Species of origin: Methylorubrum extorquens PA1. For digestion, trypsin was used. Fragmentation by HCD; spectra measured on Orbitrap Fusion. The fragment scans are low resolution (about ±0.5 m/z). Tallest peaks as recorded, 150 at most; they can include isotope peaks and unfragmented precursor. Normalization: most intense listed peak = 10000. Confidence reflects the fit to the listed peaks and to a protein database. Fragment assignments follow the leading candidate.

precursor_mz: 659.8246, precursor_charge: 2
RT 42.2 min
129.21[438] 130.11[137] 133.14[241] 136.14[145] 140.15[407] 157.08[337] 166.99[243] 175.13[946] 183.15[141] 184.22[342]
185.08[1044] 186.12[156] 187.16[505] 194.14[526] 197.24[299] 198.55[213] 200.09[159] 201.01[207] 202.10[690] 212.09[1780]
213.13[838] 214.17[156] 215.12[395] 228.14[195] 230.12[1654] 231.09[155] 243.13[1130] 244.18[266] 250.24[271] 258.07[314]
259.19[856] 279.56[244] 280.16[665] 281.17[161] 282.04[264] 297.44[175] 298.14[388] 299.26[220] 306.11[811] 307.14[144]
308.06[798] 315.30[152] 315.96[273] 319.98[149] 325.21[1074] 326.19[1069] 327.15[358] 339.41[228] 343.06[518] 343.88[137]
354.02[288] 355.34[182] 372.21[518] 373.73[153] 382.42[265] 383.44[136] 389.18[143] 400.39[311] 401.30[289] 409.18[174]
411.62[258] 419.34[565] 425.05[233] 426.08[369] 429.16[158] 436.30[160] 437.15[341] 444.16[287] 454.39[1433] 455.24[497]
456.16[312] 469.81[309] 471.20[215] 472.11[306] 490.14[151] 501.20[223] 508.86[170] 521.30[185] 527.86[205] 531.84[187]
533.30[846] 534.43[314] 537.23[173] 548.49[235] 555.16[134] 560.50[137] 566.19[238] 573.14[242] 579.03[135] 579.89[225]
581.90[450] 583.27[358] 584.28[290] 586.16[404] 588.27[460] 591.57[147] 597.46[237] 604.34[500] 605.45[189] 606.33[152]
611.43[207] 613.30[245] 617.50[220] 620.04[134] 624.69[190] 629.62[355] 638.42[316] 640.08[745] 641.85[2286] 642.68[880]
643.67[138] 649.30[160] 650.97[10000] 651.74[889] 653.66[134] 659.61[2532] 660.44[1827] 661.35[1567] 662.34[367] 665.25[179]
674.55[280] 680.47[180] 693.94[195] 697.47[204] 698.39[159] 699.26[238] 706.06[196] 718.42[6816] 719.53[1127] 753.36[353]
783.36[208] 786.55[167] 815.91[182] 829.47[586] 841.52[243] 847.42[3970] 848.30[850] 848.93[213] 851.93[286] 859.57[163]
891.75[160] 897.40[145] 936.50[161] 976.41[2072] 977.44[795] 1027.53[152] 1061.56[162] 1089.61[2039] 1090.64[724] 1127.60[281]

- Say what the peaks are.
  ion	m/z
y1-18	157.08
y1	175.13
a2	202.10
b2-18	212.09
b2	230.12
y2	306.11
b3-18	325.21
y3	419.34
a4	444.16
y4	533.30
y4+i	534.43
b5-18	583.27
y5	604.34
y5+i	605.45
prec-18^2	650.97
y7	718.42
y7+i	719.53
y8-18	829.47
y8	847.42
y8+i	848.30
y9	976.41
y9+i	977.44
y10	1089.61
y10+i	1090.64
b11-17	1127.60

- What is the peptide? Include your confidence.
  QTLEEGGANLMR
How sure: 99%

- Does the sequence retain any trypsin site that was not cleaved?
  The peptide contains none.

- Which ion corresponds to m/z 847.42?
  The peak at m/z 847.42 belongs to y8, i.e. the last 8 residues (EGGANLMR), charge 1+.

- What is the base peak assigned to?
  m/z 650.97 is assigned as prec-18^2, that is, the whole peptide after loss of water.